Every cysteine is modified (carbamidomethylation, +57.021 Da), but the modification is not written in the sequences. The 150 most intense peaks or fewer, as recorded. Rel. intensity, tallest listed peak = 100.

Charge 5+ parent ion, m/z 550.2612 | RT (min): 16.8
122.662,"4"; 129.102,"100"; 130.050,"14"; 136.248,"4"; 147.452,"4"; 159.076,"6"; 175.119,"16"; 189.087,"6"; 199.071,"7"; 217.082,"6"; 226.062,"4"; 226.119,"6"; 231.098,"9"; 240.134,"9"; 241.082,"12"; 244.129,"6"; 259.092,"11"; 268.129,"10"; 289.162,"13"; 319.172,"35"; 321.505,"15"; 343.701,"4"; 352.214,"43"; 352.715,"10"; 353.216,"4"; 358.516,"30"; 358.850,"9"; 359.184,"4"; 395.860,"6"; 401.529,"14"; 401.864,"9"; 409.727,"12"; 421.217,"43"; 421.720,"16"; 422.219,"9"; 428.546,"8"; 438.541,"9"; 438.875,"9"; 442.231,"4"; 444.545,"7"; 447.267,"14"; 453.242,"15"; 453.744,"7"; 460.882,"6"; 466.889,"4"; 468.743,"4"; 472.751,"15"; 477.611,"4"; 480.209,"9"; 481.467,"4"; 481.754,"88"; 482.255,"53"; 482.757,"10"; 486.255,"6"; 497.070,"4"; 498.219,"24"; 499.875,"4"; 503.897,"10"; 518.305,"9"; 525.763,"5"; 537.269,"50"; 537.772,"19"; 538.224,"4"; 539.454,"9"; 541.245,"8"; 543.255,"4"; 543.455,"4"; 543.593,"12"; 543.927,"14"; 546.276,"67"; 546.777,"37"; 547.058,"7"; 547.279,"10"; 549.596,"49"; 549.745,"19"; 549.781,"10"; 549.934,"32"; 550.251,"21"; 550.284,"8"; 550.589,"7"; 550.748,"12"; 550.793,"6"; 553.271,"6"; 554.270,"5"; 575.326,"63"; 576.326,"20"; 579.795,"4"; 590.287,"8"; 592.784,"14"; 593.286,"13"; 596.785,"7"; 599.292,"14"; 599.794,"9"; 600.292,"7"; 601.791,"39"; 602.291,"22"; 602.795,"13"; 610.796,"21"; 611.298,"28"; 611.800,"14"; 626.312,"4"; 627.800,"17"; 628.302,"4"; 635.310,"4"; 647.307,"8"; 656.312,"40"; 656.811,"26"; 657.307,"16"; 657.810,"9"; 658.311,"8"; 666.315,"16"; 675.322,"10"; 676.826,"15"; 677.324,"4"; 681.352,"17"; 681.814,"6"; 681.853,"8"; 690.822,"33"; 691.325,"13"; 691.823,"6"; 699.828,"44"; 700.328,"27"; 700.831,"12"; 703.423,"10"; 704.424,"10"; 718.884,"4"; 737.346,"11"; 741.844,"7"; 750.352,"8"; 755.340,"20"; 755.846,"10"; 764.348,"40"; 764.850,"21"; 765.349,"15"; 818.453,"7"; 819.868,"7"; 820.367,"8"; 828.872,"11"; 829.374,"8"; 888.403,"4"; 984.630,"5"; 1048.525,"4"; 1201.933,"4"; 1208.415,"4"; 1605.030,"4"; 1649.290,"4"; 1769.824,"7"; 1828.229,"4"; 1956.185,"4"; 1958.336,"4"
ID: [Gln->pyro-Glu]-QEKEKEKAGGEGGSEEEGSDKGAKGSR
ID confidence: 0.99
Modifications: cyclisation to pyroglutamate on the N-terminus; Precursor error: +2.0 ppm; Matched intensity: 63%; Taxon: Homo sapiens; Order taken from the database: Q1-E2, K3-E4, E6-K7, A8-E11, G25-S26
Marked peaks: 175.119 (y1), 319.172 (y3), 447.267 (y4), 518.305 (y5), 575.326 (y6), 703.423 (y7), 352.214 (y7^2), 818.453 (y8), 409.727 (y8^2), 453.242 (y9^2), 481.754 (y10^2), 321.505 (y10^3), 546.276 (y11^2), 610.796 (y12^2), 675.322 (y13^2), 241.082 (b2), 498.219 (b4), 626.312 (b5), 442.231 (b7^2), 599.292 (b11^2), 627.800 (b12^2), 656.312 (b13^2), 699.828 (b14^2), 466.889 (b14^3), 764.348 (b15^2), 828.872 (b16^2), 343.701 (y7-NH3^2), 472.751 (y10-H2O^2), 537.269 (y11-H2O^2), 601.791 (y12-H2O^2), 666.315 (y13-H2O^2), 480.209 (b4-H2O), 737.346 (b6-H2O), 468.743 (b8-H2O^2), 525.763 (b10-H2O^2), 590.287 (b11-H2O^2), 647.307 (b13-H2O^2), 690.822 (b14-H2O^2), 755.340 (b15-H2O^2), 819.868 (b16-H2O^2), 189.087 (int SE-CO), 199.071 (int SE-H2O), 217.082 (int SE), 231.098 (int EE-CO), 244.129 (int DK), 259.092 (int EE), 352.715 (y7^2 13C), 353.216 (y7^2 13C2), 453.744 (y9^2 13C), 482.255 (y10^2 13C), 482.757 (y10^2 13C2), 537.772 (y11-H2O^2 13C), 546.777 (y11^2 13C), 547.279 (y11^2 13C2), 576.326 (y6 13C), 599.794 (b11^2 13C), 600.292 (b11^2 13C2), 602.291 (y12-H2O^2 13C), 602.795 (y12-H2O^2 13C2), 611.298 (y12^2 13C), 611.800 (y12^2 13C2), 628.302 (b12^2 13C), 656.811 (b13^2 13C), 657.307 (b13^2 13C2), 657.810 (b13^2 13C3), 691.325 (b14-H2O^2 13C), 691.823 (b14-H2O^2 13C2), 700.328 (b14^2 13C), 700.831 (b14^2 13C2), 755.846 (b15-H2O^2 13C), 764.850 (b15^2 13C), 765.349 (b15^2 13C2), 820.367 (b16-H2O^2 13C), 829.374 (b16^2 13C)

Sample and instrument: Biological source: Homo sapiens. The sample: clinical group: histologically normal; time: adult; material: frontal cortex; extract: basic reversed-phase peptide fractionation; method: basic reversed-phase fractionation, LTQ Orbitrap Elite; fraction: 01. Fragmentation method: HCD.